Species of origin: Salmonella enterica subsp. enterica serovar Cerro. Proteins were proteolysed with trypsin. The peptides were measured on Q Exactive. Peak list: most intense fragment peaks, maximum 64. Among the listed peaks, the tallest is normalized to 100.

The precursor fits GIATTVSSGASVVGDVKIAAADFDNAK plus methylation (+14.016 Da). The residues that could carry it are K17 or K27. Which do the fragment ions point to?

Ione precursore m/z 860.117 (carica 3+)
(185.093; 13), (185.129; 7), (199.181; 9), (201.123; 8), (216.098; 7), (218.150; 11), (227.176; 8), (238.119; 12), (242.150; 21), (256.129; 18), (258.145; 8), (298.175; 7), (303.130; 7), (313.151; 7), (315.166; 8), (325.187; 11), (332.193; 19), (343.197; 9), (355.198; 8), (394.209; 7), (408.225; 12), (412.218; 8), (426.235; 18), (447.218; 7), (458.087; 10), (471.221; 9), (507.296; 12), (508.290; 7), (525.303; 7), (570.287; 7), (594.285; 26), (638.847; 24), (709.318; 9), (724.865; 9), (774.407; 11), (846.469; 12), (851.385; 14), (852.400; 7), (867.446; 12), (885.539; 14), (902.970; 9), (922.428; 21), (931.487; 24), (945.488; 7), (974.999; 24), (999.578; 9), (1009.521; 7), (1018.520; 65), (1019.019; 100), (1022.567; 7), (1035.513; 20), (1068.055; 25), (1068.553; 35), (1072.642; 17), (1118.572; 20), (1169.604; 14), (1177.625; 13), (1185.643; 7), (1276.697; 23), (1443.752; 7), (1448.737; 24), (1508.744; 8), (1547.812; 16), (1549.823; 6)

Checked against y5 at 594.285, y9 at 922.428 and y10 at 1035.513: K17 fits, no fit for K27. K17 is the modified position, so the peptide reads GIATTVSSGASVVGDVK[Methyl]IAAADFDNAK.

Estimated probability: 90%
Peak labels: 185.129: IA internal, 201.123: y2-NH3, 216.098: SGA internal, 218.150: y2, 242.150: b3, 258.145: ASV internal, 303.130: SSGA internal, 315.166: y3-NH3, 325.187: b4-H2O, 332.193: y3, 343.197: b4, 426.235: b5-H2O, 447.218: y4, 525.303: b6-H2O, 594.285: y5, 638.847: y12++, 709.318: y6, 724.865: y14++, 774.407: b9, 851.385: y8, 867.446: y17++, 902.970: y18++, 922.428: y9, 931.487: y19++, 974.999: y20++, 1009.521: y21-H2O++, 1018.520: y21++, 1019.019: y21++ isotope, 1035.513: y10, 1068.055: y22++, 1068.553: y22++ isotope, 1118.572: y23++, 1169.604: b14-H2O, 1177.625: y11, 1276.697: y12, 1448.737: y14, 1547.812: y15